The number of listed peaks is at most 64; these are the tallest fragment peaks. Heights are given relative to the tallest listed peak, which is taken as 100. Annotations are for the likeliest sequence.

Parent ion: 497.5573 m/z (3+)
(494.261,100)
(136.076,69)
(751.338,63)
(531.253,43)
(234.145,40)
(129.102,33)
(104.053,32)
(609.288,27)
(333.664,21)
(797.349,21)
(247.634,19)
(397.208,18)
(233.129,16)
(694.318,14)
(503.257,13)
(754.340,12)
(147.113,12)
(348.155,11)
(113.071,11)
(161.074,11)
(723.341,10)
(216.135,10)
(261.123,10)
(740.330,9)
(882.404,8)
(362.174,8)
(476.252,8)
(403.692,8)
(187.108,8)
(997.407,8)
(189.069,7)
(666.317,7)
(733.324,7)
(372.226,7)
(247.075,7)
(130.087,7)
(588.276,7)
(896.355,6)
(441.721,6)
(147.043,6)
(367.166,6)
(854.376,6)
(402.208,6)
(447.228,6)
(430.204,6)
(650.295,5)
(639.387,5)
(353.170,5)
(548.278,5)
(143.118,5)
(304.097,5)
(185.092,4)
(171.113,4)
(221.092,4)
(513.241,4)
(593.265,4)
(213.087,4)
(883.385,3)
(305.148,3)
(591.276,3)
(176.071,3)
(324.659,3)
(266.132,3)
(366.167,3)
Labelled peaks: 104.053 [immonium M], 129.102 [y1-H2O], 130.087 [y1-NH3], 136.076 [immonium Y], 147.113 [y1], 161.074 [internal-GM-CO], 185.092 [internal-DP-CO], 189.069 [internal-GM], 213.087 [internal-DP], 216.135 [y2-H2O], 221.092 [internal-YG], 233.129 [internal-PY-CO], 234.145 [y2], 247.075 [internal-MD], 247.634 [y4++], 261.123 [internal-PY], 266.132 [b5++], 304.097 [internal-GMD], 305.148 [y5++], 348.155 [internal-PYS], 367.166 [b7-H2O++], 397.208 [y3], 402.208 [b4], 430.204 [internal-SRGE], 476.252 [y4-H2O], 494.261 [y4], 503.257 [a5], 513.241 [b5-H2O], 531.253 [b5], 591.276 [y5-H2O], 609.288 [y5], 666.317 [a6], 694.318 [b6], 723.341 [a7], 733.324 [b7-H2O], 740.330 [y6], 751.338 [b7], 797.349 [y7], 997.407 [b9]
Assignment: TSRGEYGMDPYSK [near certain, 99%]
Formula: C63H95N17O23S; Precursor error: -0.5 ppm; Matched intensity: 80%; Backbone bonds with an ion: 9 of 12; Source protein: ATP-dependent Clp protease proteolytic subunit (clpP, Q0RPH2); Position in protein: 35-47; Taxon: Frankia alni; Measured neutral mass: 1489.650 Da; Order not fixed by the main ion series: T1-G4

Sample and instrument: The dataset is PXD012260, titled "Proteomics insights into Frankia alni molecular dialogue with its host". The specimen is from Frankia alni ACN14a. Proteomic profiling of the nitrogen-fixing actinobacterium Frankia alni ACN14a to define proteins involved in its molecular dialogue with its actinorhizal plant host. Sample details: strain: ACN14a. The protein sample was treated with trypsin for digestion. The spectra were recorded on Q Exactive.